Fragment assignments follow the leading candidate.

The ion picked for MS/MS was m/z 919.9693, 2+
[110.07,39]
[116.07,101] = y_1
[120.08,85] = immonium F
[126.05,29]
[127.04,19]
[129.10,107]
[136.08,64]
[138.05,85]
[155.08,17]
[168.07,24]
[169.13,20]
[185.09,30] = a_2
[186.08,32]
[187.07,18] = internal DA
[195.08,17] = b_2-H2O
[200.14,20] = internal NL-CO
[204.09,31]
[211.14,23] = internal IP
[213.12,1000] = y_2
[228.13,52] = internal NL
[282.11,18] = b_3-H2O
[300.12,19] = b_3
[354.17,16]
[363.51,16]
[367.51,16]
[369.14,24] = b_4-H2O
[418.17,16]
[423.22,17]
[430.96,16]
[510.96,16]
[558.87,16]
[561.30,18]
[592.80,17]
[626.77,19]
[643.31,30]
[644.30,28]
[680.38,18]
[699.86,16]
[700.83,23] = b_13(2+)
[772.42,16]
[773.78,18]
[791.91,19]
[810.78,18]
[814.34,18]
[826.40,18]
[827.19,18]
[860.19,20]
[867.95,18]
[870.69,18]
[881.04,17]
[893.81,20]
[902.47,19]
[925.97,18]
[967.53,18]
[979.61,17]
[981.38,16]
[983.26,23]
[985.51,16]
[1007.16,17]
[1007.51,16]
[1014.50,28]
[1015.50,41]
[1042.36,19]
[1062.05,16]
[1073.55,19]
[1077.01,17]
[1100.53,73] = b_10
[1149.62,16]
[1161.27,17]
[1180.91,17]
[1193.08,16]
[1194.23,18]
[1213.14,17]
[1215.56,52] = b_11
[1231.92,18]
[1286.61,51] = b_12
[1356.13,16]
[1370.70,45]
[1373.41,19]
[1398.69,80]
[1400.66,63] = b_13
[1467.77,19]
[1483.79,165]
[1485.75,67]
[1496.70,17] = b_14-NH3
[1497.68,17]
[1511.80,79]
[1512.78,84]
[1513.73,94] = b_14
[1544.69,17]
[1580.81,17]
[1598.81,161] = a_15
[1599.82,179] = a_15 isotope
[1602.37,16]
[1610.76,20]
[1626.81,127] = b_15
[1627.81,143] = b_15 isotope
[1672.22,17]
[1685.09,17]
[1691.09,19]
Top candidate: DPSSPAFRIEDANLIPP
Match confidence: high, 99%
Other candidates: none in contention
Modified residues: none
Molecular formula: C82H127N21O27
Calculated mass: 1837.9210 Da
Intensity explained: 53%
Cleavages seen: 8 of 16
From protein: Thrombospondin-1 (THBS1, P07996)
Location: 53-69
Taxon: Homo sapiens

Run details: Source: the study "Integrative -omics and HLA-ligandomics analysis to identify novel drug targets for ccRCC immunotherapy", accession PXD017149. Sample species: Homo sapiens. Recorded for this sample: material: tumor tissue; clinical group: clear cell renal cell carcinoma; extract: HLA class II peptides (Tü39 and L243 immunoprecipitation). Note that the peptides were measured with no protease digestion. These are HCD spectra acquired on LTQ Orbitrap.